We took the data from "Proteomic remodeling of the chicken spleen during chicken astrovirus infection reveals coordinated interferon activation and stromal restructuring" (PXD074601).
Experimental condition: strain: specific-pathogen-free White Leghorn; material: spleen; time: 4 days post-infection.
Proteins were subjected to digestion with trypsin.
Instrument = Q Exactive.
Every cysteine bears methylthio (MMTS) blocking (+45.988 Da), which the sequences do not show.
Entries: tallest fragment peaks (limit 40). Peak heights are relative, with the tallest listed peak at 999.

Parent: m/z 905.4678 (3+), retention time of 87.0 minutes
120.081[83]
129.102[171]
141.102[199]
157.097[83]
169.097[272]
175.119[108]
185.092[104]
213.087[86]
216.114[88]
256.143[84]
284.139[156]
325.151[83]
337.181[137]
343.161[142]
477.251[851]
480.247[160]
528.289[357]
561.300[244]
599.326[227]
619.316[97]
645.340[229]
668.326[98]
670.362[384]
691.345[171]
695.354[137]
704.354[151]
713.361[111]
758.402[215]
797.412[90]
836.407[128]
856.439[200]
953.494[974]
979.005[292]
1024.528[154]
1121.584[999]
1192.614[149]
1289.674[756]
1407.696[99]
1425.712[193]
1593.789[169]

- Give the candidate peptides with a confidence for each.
  1) PSGTLSSKPPGLDSTPAPAPWAAPQQR - very strong

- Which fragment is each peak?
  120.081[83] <?>
129.102[171] <?>
141.102[199] <internal-PA-CO>
157.097[83] <a2+>
169.097[272] <internal-PA>
175.119[108] <y1+>
185.092[104] <b2+>
213.087[86] <?>
216.114[88] <?>
256.143[84] <internal-PW-CO>
284.139[156] <internal-PW>
325.151[83] <b4-H2O+>
337.181[137] <?>
343.161[142] <b4+>
477.251[851] <y8++>
480.247[160] <internal-PPGLD>
528.289[357] <y4+>
561.300[244] <y10++>
599.326[227] <y5+>
619.316[97] <b13++>
645.340[229] <y12++>
668.326[98] <?>
670.362[384] <y6+>
691.345[171] <?>
695.354[137] <?>
704.354[151] <b15-H2O++>
713.361[111] <b15++>
758.402[215] <b8+>
797.412[90] <b17++>
836.407[128] <?>
856.439[200] <y7+>
953.494[974] <y8+>
979.005[292] <y19++>
1024.528[154] <y9+>
1121.584[999] <y10+>
1192.614[149] <y11+>
1289.674[756] <y12+>
1407.696[99] <b15-H2O+>
1425.712[193] <b15+>
1593.789[169] <b17+>

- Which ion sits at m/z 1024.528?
  That peak, m/z 1024.528, is y9+: the last 9 residues (APWAAPQQR), charge 1+.

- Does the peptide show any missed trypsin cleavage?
  None were missed.

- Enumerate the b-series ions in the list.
  b2, b4, b8, b13, b15 and b17.